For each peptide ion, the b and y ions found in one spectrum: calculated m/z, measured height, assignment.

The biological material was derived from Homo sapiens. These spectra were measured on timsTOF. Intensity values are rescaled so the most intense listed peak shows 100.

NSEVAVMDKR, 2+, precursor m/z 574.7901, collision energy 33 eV
<303.214, 70> "y2"
<331.125, 100> "b3"
<418.241, 76> "y3"
<549.281, 37> "y4"
<600.299, 69> "b6"
<648.350, 50> "y5"
<719.387, 90> "y6"
<818.455, 48> "y7"
<947.498, 39> "y8"

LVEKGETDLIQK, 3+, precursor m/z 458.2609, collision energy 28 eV
<275.171, 53> "y2"
<388.255, 22> "y3"
<501.340, 41> "y4"
<516.290, 100> "y9++"
<527.319, 41> "b5"
<549.806, 91> "b10++"
<580.812, 63> "y10++"
<616.366, 41> "y5"
<630.346, 39> "y11++"
<656.361, 52> "b6"
<717.414, 31> "y6"
<757.409, 61> "b7"
<846.457, 10> "y7"
<872.436, 49> "b8"
<903.478, 98> "y8"
<985.520, 49> "b9"
<1031.573, 43> "y9"

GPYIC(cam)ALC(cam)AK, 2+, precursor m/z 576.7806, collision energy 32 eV
<378.181, 100> "y3"
<562.302, 93> "y5"
<722.332, 95> "y6"
<835.416, 96> "y7"
<998.480, 58> "y8"

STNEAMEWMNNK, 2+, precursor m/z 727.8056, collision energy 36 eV
<189.087, 16> "b2"
<261.156, 9> "y2"
<303.130, 12> "b3"
<375.199, 36> "y3"
<432.173, 46> "b4"
<503.210, 29> "b5"
<506.239, 50> "y4"
<634.250, 40> "b6"
<692.318, 100> "y5"
<763.293, 16> "b7"
<821.361, 71> "y6"
<949.372, 4> "b8"
<952.402, 64> "y7"
<1023.439, 50> "y8"
<1080.412, 15> "b9"
<1152.481, 17> "y9"
<1266.524, 7> "y10"

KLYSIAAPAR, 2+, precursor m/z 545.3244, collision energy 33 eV
<414.246, 76> "y4"
<485.283, 100> "y5"
<492.282, 48> "b4"
<598.367, 56> "y6"
<685.399, 95> "y7"
<848.462, 83> "y8"
<961.547, 68> "y9"